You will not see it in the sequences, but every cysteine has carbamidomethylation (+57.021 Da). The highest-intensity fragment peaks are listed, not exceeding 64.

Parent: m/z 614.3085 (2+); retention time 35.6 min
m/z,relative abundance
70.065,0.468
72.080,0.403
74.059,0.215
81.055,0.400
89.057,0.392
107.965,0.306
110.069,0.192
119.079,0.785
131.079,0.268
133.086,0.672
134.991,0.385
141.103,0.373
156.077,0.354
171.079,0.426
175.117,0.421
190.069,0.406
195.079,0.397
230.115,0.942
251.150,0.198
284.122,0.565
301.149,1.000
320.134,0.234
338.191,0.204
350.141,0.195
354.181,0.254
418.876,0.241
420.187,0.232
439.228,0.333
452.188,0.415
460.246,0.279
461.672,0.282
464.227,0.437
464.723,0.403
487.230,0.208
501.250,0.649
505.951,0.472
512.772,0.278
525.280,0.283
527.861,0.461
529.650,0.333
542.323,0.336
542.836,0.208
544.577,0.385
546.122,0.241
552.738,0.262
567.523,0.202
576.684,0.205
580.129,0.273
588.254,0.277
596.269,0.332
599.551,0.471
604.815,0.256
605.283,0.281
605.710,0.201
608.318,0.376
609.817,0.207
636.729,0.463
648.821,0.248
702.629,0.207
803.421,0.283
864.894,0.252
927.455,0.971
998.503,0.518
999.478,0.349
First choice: TQAPYVETYR
Probability correct: 0.90
Modifications: none | Calculated mass: 1226.5932 Da | Bonds covered: 4 of 9 | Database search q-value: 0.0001 | Protein: DNA binding protein putative transcriptional regulator (acrR, I3R727) | Location: 118-127 | Organism: Haloferax mediterranei
Labelled peaks:
mz,ion
70.065,immonium P
72.080,immonium V
74.059,a1
175.117,y1
230.115,b2
284.122,b3-NH3
301.149,b3
439.228,y3
464.227,y7²⁺
927.455,y7
998.503,y8

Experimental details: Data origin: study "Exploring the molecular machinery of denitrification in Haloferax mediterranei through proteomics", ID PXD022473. Sample source (organism): Haloferax mediterranei ATCC 33500. Experimental condition: strain: R-4 (ATCC 33500); material: membrane fraction (detergent micelles); genotype: wild type; treatment: anaerobic with 50 mM nitrate (denitrifying); time: 6 days anaerobic incubation; medium: 20% salt water with 0.5% yeast extract; extract: Triton X-100 solubilised membrane proteins; method: reversed-phase peptide LC, positive ESI QTOF, Auto MS/MS. Digested with trypsin. Fragmented by CID.